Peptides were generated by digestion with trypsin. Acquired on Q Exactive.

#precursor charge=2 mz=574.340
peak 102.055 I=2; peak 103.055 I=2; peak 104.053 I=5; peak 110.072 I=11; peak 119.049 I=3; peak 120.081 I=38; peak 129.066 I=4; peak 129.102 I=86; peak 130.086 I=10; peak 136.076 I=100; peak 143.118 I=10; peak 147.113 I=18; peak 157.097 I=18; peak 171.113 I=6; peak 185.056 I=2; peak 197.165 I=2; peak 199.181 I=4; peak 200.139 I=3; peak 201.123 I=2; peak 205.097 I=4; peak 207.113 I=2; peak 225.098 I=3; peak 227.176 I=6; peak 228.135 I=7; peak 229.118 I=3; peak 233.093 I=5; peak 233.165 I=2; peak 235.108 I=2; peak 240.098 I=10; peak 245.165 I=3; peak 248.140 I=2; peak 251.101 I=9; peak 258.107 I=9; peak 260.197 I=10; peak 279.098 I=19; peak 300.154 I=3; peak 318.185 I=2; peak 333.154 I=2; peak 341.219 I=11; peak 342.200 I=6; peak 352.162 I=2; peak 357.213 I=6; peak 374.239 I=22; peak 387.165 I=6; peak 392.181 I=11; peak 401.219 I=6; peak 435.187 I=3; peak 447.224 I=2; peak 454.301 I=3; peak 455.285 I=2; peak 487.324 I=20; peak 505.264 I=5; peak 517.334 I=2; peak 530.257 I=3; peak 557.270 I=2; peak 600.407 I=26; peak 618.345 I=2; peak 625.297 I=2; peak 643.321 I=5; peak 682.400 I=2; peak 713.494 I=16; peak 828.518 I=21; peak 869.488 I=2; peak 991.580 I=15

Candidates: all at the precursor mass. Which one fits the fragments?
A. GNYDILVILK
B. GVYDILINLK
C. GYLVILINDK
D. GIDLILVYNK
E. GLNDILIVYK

B: GVYDILINLK.

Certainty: 0.99
Labelled peaks: a2 (129.102); y1-NH3 (130.086); imm Y (136.076); y1 (147.113); b2 (157.097); int IL-CO (199.181); int IN-CO (200.139); int DI-CO (201.123); int IL (227.176); int IN (228.135); int DI (229.118); int YD-CO (251.101); y2 (260.197); int YD (279.098); int LIN (341.219); int DIL (342.200); y3-NH3 (357.213); y3 (374.239); int YDI (392.181); b4 (435.187); int ILIN (454.301); int DILI (455.285); y4 (487.324); int YDIL (505.264); b5-H2O (530.257); y5 (600.407); y6 (713.494); y7 (828.518); y8 (991.580)